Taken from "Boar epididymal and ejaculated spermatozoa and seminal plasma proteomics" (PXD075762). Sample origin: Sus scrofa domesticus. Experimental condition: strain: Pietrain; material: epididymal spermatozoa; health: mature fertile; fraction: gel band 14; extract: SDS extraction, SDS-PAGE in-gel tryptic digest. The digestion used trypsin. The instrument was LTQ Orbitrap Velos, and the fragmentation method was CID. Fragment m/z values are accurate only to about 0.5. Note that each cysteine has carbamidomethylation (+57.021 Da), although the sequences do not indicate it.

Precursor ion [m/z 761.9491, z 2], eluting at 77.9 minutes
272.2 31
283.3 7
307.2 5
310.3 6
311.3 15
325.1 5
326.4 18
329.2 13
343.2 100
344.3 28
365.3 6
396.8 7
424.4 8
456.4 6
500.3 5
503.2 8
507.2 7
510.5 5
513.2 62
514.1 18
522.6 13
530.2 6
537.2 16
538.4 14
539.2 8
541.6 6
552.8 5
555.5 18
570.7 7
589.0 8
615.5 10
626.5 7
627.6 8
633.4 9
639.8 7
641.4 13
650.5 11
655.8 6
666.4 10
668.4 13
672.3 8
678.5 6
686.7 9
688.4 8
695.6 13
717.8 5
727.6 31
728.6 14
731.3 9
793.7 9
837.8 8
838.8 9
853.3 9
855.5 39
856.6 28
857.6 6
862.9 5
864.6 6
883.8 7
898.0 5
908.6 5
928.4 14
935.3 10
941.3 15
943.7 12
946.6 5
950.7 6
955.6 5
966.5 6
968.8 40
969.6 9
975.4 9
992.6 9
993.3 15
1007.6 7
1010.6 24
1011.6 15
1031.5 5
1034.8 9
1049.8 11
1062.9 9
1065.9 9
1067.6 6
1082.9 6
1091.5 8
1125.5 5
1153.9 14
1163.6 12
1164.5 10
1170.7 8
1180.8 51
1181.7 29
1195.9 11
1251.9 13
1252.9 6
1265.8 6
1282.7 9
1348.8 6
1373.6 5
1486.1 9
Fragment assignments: 272.2 = y2+ +PR; 343.2 = y3+ +A; 456.4 = y4+ +I; 513.2 = y5+ +G; 626.5 = y6+ +L; 727.6 = y7+ +T; 855.5 = y8+ +Q; 968.8 = y9+ +L; 541.6 = y10++ +L; 1265.8 = y12+ +AL; 633.4 = y12++; 329.2 = b3+ +EQA; 555.5 = b5+ +LL; 668.4 = b6+ +L; 1010.6 = b9+ +QTL; 1067.6 = b10+ +G; 1180.8 = b11+ +I; 1251.9 = b12+ +A; 1348.8 = b13+ +P; 950.7 = y9-H2O+; 311.3 = b3-H2O+; 424.4 = b4-H2O+; 537.2 = b5-H2O+; 650.5 = b6-H2O+; 992.6 = b9-H2O+; 514.1 = y5+ iso1; 728.6 = y7+ iso1; 969.6 = y9+ iso1; 1011.6 = b9+ iso1; 1181.7 = b11+ iso1; 1252.9 = b12+ iso1
Rank 1: EQALLLQTLGIAPR (firm, 99%)
Formula: C68H119N19O20
Calculated monoisotopic mass: 1521.8879 Da
Explained intensity: 51%
Backbone bonds with an ion: 12 of 13
Measured neutral mass: 1521.884 Da
Residues whose order the peaks leave open: E1-Q2